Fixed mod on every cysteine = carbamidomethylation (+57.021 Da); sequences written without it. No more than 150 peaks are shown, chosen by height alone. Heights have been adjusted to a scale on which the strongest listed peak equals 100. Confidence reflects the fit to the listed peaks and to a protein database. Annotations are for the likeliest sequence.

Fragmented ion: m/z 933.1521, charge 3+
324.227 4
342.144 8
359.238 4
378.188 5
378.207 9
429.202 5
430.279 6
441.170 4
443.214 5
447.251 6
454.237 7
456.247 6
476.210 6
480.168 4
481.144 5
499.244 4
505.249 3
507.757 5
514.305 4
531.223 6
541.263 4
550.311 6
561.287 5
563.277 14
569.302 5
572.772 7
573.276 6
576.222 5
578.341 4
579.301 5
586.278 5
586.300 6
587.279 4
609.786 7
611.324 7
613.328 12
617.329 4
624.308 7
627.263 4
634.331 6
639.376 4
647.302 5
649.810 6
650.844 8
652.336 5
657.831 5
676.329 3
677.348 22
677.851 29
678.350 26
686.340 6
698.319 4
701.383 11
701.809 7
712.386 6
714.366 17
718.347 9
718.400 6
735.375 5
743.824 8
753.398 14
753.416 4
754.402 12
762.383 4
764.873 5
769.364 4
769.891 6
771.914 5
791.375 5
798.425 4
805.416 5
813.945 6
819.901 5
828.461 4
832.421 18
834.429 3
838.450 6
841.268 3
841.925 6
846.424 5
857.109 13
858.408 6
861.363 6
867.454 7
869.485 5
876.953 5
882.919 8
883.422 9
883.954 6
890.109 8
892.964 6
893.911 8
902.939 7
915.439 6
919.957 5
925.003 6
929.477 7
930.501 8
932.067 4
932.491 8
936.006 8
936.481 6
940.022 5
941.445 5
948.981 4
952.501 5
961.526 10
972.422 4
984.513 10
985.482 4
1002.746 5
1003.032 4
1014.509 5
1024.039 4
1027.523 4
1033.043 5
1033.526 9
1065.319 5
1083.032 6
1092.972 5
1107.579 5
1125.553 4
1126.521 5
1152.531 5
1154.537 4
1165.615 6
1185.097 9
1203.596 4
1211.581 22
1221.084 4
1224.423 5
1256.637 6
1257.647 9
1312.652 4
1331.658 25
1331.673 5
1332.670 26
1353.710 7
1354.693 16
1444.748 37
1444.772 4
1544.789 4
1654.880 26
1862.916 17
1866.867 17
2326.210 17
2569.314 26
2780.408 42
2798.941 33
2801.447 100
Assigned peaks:
internal-LPI: 324.23
y3: 359.24
y4: 430.28
internal-DNFV: 476.21
y9-NH3(2+): 499.24
y9(2+): 507.76
y5-NH3: 550.31
y10-H2O(2+): 563.28
b5: 586.28
b5 M+1: 587.28
y12(2+): 677.35
y12(2+) M+1: 677.85
y12(2+) M+2: 678.35
b12-NH3(2+): 714.37
y7: 753.40
y7 M+1: 754.40
b7: 832.42
y22(3+): 857.11
y8: 867.45
b15-NH3(2+): 883.95
y9: 1014.51
y18-H2O(2+): 1024.04
y18(2+): 1033.04
y10-H2O: 1125.55
y10-NH3: 1126.52
b10: 1203.60
b21-NH3(2+): 1211.58
y11: 1256.64
b11: 1331.66
b11 M+1: 1332.67
b12: 1444.75
b14: 1654.88
y20: 2326.21
y22: 2569.31
Candidates: {"LDKDNFVKNEQLPIEFNDAHAALR": 0.99}
Elemental formula: C124H193N35O39; Explained intensity: 34%; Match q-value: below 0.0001; Precursor neutral mass: 2796.434 Da

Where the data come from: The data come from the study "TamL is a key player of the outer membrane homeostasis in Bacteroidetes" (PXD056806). The origin of the sample is Flavobacterium johnsoniae. Experimental condition: medium: CYE medium. Protease: trypsin. Instrument = timsTOF Pro.